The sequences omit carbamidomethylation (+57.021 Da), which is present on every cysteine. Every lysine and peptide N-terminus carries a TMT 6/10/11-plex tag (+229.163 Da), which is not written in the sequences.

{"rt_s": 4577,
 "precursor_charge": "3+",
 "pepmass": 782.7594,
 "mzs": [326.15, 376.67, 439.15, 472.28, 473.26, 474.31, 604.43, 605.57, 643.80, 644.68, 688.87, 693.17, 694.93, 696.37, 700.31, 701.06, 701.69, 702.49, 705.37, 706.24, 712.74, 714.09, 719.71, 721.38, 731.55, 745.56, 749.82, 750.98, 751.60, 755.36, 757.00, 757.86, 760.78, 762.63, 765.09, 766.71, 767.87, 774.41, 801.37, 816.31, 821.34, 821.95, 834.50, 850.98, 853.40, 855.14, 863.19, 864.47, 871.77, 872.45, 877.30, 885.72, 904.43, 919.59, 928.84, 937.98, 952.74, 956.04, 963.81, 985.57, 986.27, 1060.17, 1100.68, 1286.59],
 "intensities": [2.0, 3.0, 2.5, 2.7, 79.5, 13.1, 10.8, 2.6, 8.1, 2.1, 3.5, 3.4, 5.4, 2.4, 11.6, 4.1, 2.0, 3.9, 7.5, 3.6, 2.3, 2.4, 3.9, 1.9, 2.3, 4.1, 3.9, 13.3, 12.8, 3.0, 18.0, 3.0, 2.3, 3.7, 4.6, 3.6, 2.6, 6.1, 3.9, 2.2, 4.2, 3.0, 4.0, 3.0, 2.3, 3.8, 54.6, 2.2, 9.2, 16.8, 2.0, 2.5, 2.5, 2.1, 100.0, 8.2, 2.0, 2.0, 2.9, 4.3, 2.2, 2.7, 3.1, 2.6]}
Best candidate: ESQQVALDGELLETMPK - 0.99
PTMs: only the fixed ones
Formula: C96[13C]8H174N22[15N]2O34S
Calculated mass: 2345.2554 Da
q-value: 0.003
Protein: Ectopic P granules protein 5 homolog (Epg5, Q80TA9)
Precursor neutral mass: 2345.256 Da
Fragment assignments: 473.26: y2+, 474.31: y2+ isotope, 604.43: y3+, 605.57: y3+ isotope, 643.80: b10++, 700.31: b11++, 702.49: b4+, 705.37: y4+, 706.24: y4+ isotope, 757.00: b12++, 801.37: b5+, 834.50: y5+, 863.19: b14-H2O++, 871.77: b14++, 872.45: b6+, 928.84: b15-H2O++, 985.57: b7+, 1100.68: b8+, 1286.59: b10+

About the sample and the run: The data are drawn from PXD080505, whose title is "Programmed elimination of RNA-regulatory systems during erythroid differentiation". Organisms in this study: Homo sapiens and Mus musculus. Digestion protease: trypsin. The spectra were recorded with CID fragmentation. Low-resolution MS/MS; allow 0.5 m/z on fragment masses.